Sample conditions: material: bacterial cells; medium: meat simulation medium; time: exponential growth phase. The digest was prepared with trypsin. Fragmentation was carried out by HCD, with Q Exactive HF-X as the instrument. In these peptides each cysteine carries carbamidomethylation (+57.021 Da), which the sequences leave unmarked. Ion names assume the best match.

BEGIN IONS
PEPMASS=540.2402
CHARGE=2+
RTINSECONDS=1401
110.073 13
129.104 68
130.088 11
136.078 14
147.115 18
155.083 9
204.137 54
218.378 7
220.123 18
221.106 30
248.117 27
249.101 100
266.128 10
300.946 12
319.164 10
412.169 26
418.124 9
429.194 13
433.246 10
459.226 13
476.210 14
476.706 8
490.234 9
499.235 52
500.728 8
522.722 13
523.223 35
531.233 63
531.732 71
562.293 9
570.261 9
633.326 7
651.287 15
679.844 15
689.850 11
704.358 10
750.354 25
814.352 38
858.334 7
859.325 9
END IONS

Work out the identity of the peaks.
147.115 y1 +K | 204.137 y2 +G | 319.164 y3 +D | 523.223 y5 +GM[Oxidation] | 651.287 y6 +Q | 814.352 y7 +Y | 476.210 y8++ +H | 266.128 b2 +QH | 429.194 b3 +Y | 129.104 y1-H2O | 130.088 y1-NH3 | 459.226 y5-CH4SO | 750.354 y7-CH4SO | 248.117 b2-H2O | 249.101 b2-NH3 | 412.169 b3-NH3 | 858.334 b7-H2O | 531.233 p-H2O++ | 531.732 p-NH3++ | 110.073 imm(H) | 136.078 imm(Y)

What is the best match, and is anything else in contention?
QHYQGM[Oxidation]DGK
How sure: 99%

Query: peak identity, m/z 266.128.
Identity of m/z 266.128: b2 - the first 2 residues (QH), charge 1+.

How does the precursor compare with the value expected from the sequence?
The theoretical m/z is 540.2324, which gives an error of +14.5 ppm.

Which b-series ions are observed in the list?
b2 and b3.